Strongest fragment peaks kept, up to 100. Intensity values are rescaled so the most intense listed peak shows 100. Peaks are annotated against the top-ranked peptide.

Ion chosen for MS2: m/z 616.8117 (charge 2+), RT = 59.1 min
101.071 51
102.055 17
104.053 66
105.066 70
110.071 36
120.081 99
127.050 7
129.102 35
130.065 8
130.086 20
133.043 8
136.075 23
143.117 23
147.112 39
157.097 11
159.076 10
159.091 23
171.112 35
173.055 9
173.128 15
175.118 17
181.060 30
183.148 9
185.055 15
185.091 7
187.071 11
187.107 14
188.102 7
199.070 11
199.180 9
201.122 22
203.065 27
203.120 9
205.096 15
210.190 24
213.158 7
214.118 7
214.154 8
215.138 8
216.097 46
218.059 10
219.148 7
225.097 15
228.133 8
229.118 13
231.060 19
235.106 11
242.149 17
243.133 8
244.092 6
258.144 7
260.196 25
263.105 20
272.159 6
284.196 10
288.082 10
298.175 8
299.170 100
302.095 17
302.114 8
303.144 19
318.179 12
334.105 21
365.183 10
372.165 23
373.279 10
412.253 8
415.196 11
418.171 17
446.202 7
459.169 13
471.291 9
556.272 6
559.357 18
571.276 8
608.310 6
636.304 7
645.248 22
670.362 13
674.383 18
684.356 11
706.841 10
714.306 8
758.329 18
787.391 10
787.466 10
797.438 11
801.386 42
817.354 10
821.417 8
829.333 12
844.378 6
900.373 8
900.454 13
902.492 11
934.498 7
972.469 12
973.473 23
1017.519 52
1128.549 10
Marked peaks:
147.112 y1
260.196 y2
373.279 y3
559.357 y4
674.383 y5
787.466 y6
902.492 y7
1017.519 y8
216.097 b2
129.102 y1-H2O
130.086 y1-NH3
1128.549 y9-NH3
199.070 b2-NH3
188.102 a2
101.071 imm(Q)
159.091 imm(W)
Proposed peptide: SQDDIDWLIK
ID confidence: confident, 99%
PTMs: none
Elemental formula: C55H85N13O19
Monoisotopic mass: 1231.6085 Da
Matched intensity: 22%
Bonds covered: 8 of 9
Source protein: Nicastrin (LOC116299907, A0A6P8I7D1)
Neutral mass: 1231.609 Da

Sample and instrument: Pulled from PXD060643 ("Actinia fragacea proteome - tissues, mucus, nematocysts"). The sample was prepared from Actinia fragacea. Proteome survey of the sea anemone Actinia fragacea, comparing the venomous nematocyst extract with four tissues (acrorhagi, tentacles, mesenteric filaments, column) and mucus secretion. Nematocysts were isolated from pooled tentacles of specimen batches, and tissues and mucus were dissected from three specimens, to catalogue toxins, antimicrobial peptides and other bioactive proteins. Conditions of this sample: extract: SDT buffer protein extract, trypsin digest. The proteins had been digested by trypsin. Setup: Q Exactive HF, HCD.